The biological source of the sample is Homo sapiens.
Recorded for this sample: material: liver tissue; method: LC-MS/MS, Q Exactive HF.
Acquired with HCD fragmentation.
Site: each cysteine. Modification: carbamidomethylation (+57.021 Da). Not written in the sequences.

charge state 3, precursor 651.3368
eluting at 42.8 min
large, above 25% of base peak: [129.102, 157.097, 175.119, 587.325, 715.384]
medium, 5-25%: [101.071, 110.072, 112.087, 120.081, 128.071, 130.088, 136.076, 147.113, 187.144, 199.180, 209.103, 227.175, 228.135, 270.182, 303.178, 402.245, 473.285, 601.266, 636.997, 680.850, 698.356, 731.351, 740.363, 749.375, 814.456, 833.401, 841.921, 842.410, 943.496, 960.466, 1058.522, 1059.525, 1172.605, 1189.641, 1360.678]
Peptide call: [+43.0058]-LLNAHSSKDEVQNAVQR
Reliability: almost certain, 99%
Modifications: carbamylation on the N-terminus | Calculated mass: 1950.9872 Da | Error: +0.7 ppm | From protein: Collagen alpha-3(VI) chain (COL6A3, P12111) | Protein positions: 1285-1301 | Measured neutral mass: 1950.989 Da | Stretches of unproven order: N3-A4, S6-K8
Peak annotations:
101.071	immonium Q
110.072	immonium H
112.087	immonium R-NH3
129.102	a1
157.097	b1
175.119	y1
209.103	AH internal
228.135	LN internal
270.182	b2
303.178	y2
402.245	y3
473.285	y4
587.325	y5
680.850	y12++
698.356	y6-NH3
715.384	y6
731.351	b13-H2O++
740.363	b13++
749.375	y13++
814.456	y7
833.401	y15-NH3++
841.921	y15++
943.496	y8
1058.522	y9
1059.525	y9 isotope
1360.678	y12